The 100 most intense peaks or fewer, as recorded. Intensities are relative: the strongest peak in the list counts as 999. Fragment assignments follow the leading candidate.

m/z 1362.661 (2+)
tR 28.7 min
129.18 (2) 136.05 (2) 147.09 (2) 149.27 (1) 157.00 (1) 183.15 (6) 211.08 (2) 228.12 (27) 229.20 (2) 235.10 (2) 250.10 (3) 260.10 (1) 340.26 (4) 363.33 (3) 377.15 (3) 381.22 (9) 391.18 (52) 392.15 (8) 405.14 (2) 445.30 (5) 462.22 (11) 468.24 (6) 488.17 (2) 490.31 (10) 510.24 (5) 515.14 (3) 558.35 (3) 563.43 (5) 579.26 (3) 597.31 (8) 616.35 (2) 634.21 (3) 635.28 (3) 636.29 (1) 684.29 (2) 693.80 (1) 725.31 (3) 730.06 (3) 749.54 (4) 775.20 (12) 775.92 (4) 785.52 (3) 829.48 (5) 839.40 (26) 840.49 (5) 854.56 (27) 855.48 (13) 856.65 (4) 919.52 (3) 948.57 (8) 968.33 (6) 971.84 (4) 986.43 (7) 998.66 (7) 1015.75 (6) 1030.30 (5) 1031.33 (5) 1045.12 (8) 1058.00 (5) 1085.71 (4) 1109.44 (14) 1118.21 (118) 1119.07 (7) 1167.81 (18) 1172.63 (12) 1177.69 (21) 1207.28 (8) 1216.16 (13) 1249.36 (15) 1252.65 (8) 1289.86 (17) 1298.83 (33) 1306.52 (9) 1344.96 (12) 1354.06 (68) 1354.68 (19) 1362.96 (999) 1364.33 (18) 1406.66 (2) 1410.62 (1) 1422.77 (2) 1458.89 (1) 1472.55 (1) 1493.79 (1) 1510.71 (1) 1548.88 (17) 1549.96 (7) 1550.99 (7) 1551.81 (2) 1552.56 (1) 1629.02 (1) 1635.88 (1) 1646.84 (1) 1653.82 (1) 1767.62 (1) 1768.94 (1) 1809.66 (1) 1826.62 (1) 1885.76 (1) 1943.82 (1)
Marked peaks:
y1	147.09
y3	381.22
y4	510.24
y5	597.31
y6	725.31
y8	839.40
y9	968.33
y11	1252.65
y16^2	948.57
y19^2	1118.21
y20^2	1167.81
y21^2	1249.36
b2	228.12
b3	391.18
b4	490.31
b7	829.48
b9	1085.71
b20^2	1172.63
b21^2	1216.16
b22^2	1289.86
y5-H2O	579.26
b2-NH3	211.08
a4	462.22
p-H2O^2	1354.06
Y immonium	136.05
b3 iso1	392.15
y8 iso1	840.49
Putative IDs: {"LNYVPLEKQEEERQEGGQSESFK": 0.99}
Modifications: none | Elemental formula: C117H182N32O43 | Monoisotopic mass: 2723.3039 Da | Intensity explained: 25% | Bond coverage: 14 of 22 | Protein match: Probable ATP-dependent RNA helicase DDX46 (Ddx46, Q569Z5) | Residues: 909-931 | Precursor neutral mass: 2723.307 Da | Order not fixed by the main ion series: L1-N2, P5-E7, K8-Q9, R13-Q14

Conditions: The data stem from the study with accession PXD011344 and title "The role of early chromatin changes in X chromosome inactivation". Sample organism: Mus musculus. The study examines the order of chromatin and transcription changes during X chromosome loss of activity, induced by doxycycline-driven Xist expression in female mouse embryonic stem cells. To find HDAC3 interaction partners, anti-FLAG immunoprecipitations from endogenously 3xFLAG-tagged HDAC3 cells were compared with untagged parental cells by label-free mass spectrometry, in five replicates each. The sample: strain: TX1072 female embryonic stem cell line or derived clone; material: embryonic stem cell nuclear extract; extract: anti-FLAG immunoprecipitation, on-bead digest. Protein digestion was performed with trypsin. The measurements used Orbitrap Fusion as the mass spectrometer and HCD for fragmentation. Fragment tolerance: 0.5 m/z.